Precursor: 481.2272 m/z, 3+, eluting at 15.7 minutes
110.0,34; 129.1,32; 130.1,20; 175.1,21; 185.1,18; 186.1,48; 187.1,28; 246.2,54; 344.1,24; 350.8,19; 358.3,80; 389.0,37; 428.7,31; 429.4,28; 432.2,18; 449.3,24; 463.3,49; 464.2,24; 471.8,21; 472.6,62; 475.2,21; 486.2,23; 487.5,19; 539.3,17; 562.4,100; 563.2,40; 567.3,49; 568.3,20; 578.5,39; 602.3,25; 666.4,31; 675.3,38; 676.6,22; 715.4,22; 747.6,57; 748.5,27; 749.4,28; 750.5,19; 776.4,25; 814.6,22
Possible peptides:
1. GEHGDAVTISNDAR: near certain
Mods: none; Chemical formula: C57H92N20O24; Calculated monoisotopic mass: 1440.6593 Da; Precursor error: +0.3 ppm; Share of listed intensity explained: 43%; Protein match: Phosphoglycerate kinase (PGKII, S8FB50); Residues: 213-226; Species: Toxoplasma gondii; Neutral mass: 1440.660 Da; Order not fixed by the main ion series: G1-A6, N11-D12
Peak annotations: 110.0: imm H, 175.1: y1, 246.2: y2, 344.1: y3-17, 389.0: y7^2, 429.4: y8-18^2, 475.2: y4, 539.3: a6, 562.4: y5, 563.2: y5 isotope, 567.3: b6, 568.3: b6 isotope, 666.4: b7, 675.3: y6, 749.4: b8-18, 776.4: y7

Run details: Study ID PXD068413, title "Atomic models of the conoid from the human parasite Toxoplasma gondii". Material from Toxoplasma gondii was analysed. The digestion used trypsin. Instrument used: Orbitrap Eclipse. Low-resolution MS/MS; allow 0.5 m/z on fragment masses.